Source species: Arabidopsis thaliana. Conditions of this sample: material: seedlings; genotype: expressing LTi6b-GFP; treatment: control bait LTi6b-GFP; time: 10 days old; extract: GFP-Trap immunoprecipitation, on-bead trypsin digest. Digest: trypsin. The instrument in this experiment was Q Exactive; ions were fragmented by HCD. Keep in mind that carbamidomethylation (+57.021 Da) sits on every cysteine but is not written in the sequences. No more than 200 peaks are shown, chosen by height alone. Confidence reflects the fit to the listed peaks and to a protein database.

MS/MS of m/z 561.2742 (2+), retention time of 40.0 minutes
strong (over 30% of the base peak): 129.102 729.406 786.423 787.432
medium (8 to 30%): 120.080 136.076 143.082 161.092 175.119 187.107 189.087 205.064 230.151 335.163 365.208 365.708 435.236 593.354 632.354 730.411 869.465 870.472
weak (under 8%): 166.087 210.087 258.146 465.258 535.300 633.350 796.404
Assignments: 166.087 is y1 +F, 535.300 is y4 +NRV, 632.354 is y5 +P, 729.406 is y6 +P, 365.208 is y6++, 786.423 is y7 +G, 189.087 is b2 +ST, 869.465 is y8-CH4SO, 161.092 is a2, 205.064 is internal M[Oxidation]G, 465.258 is internal PPNR, 120.080 is immonium F, 365.708 is y6++ 13C, 730.411 is y6 13C, 787.432 is y7 13C, 870.472 is y8-CH4SO 13C
First choice: STM[Oxidation]GPPNRVF 99%
Modifications: oxidation on M3
Chemical formula: C48H76N14O15S
Matched intensity: 69%
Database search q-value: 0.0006
Source protein: Large ribosomal subunit protein uL1x (RPL10AC, P59231)